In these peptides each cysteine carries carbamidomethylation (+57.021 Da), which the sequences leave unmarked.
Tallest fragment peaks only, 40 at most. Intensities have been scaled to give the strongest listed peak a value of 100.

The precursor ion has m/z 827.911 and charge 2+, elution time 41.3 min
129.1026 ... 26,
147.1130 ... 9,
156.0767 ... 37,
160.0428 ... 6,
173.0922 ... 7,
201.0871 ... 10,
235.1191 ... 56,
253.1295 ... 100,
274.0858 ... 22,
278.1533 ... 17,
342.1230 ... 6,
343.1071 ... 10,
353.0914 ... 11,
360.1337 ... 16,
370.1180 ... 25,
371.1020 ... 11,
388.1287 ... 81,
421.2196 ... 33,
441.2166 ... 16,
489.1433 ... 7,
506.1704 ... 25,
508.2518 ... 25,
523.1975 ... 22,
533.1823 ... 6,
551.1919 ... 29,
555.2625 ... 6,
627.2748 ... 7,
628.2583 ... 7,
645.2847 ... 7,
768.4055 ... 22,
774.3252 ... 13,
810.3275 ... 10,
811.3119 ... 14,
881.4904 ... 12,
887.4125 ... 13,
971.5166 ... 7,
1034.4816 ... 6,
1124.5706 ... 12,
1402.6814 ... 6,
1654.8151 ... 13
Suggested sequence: AESDKNEIFLSPAPH
Probability: 99%
Formula: C73H111N19O25
Calculated monoisotopic mass: 1653.7999 Da
Share of listed intensity explained: 50%
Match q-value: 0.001
Precursor neutral mass: 1653.807 Da
Peptide ends: one end was not made by the enzyme
Residues the ladder does not order: A1-E2, S3-K5, P12-A13
Fragment annotation: 156.08 = y1 | 253.13 = y2 | 421.22 = y4 | 508.25 = y5 | 768.41 = y7 | 881.49 = y8 | 1124.57 = y10 | 201.09 = b2 | 645.28 = b6 | 774.33 = b7 | 887.41 = b8 | 1034.48 = b9 | 1402.68 = b13 | 235.12 = y2-18 | 627.27 = b6-18 | 628.26 = b6-17 | 173.09 = a2 | 1654.82 = precursor

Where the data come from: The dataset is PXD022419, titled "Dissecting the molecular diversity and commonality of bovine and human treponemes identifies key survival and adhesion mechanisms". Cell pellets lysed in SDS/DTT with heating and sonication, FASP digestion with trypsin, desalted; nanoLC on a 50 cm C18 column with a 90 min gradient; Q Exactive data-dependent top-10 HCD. Conditions of this sample: organism: Treponema phagedenis; material: cell pellet. The protease used was trypsin. What were the spectra measured on? Q Exactive.